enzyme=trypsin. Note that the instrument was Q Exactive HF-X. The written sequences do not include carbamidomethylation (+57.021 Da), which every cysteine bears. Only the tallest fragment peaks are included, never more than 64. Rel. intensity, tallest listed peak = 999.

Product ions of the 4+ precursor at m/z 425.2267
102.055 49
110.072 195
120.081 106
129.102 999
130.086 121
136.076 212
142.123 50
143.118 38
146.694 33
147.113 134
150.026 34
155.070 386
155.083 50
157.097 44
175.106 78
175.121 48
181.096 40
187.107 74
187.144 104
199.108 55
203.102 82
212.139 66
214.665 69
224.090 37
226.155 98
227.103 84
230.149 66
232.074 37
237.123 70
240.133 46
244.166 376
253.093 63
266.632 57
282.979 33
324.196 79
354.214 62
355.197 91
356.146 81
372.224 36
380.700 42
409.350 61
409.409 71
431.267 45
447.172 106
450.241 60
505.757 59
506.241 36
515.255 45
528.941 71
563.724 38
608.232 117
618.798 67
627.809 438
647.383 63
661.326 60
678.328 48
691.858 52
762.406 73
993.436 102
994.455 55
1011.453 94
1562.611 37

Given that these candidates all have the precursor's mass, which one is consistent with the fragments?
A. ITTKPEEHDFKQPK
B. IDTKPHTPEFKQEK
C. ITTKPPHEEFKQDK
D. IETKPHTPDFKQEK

Option: A; peptide: ITTKPEEHDFKQPK. b and y ions matched in the spectrum: 10 for A, 2 for B, 4 for C and 2 for D.

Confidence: 0.99
What each peak is: 102.055 [immonium E] | 110.072 [immonium H] | 120.081 [immonium F] | 129.102 [y1-H2O] | 130.086 [y1-NH3] | 147.113 [y1] | 187.144 [a2] | 226.155 [y2-H2O] | 244.166 [y2] | 324.196 [y5++] | 354.214 [y3-H2O] | 355.197 [y3-NH3] | 356.146 [internal-PEE] | 372.224 [y3] | 450.241 [y7++] | 505.757 [y8-H2O++] | 506.241 [y8-NH3++] | 528.941 [y13+++] | 608.232 [internal-PEEHD] | 618.798 [y10-H2O++] | 627.809 [y10++] | 647.383 [y5] | 691.858 [y11++] | 762.406 [y6]